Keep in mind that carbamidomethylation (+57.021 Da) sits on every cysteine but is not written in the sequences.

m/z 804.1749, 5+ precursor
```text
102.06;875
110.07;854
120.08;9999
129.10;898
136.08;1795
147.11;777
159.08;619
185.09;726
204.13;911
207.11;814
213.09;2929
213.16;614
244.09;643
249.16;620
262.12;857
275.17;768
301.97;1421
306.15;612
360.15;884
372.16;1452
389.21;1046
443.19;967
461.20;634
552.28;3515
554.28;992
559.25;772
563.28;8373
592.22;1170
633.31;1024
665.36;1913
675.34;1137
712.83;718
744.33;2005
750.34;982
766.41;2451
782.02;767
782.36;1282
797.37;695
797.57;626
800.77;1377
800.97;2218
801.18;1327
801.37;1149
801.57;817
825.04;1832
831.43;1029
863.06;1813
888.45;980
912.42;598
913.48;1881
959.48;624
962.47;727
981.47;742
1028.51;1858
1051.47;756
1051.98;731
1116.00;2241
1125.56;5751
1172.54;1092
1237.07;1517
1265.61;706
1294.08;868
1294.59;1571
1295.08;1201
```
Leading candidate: AYHSLFM(+15.99)HNMCIRPTPEELENFGTPDFTIYNAGK
Est. probability: 85%
Not ruled out: AYHSLFMHNM(+15.99)CIRPTPEELENFGTPDFTIYNAGK, probability 15%
The site of the modification is ambiguous.
Modified residues: oxidation on M7; Molecular formula: C179H262N46O54S3; Calculated mass: 4015.8332 Da; Error: +1.2 ppm; Share of listed intensity explained: 83%; Cleavages seen: 17 of 33; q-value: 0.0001
Peaks accounted for for the leading candidate:
102.06: Imm-E
110.07: Imm-H
120.08: Imm-F
129.10: y1-18
136.08: Imm-Y
147.11: y1
159.08: internal GT
185.09: internal PD-28
204.13: y2
207.11: a2
213.09: internal PD
244.09: internal EN
262.12: internal NF
275.17: y3
306.15: internal FGT
360.15: internal PDF
372.16: b3
389.21: y4
461.20: internal TPDF
552.28: y5
554.28: b5-18
559.25: b9^2+
563.28: y10^2+
633.31: y12-18^2+
665.36: y6
744.33: b18^3+
766.41: y7
782.02: b19^3+
782.36: b19^3+ isotope
800.77: precursor-17^5+
800.97: precursor-17^5+ isotope
801.18: precursor-17^5+ 2nd isotope
801.37: precursor-17^5+ 3rd isotope
825.04: b20^3+
863.06: b21^3+
913.48: y8
1028.51: y9
1051.47: b17^2+
1116.00: b18^2+
1125.56: y10
1172.54: b19^2+
1237.07: b20^2+
1265.61: y12-18
1294.08: b21^2+
1294.59: b21^2+ isotope

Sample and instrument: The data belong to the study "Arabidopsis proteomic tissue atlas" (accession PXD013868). The sample was taken from Arabidopsis thaliana. The sample: strain: Columbia-0; genotype: wild type. The protease used was trypsin. Recorded with HCD fragmentation (instrument: Q Exactive HF).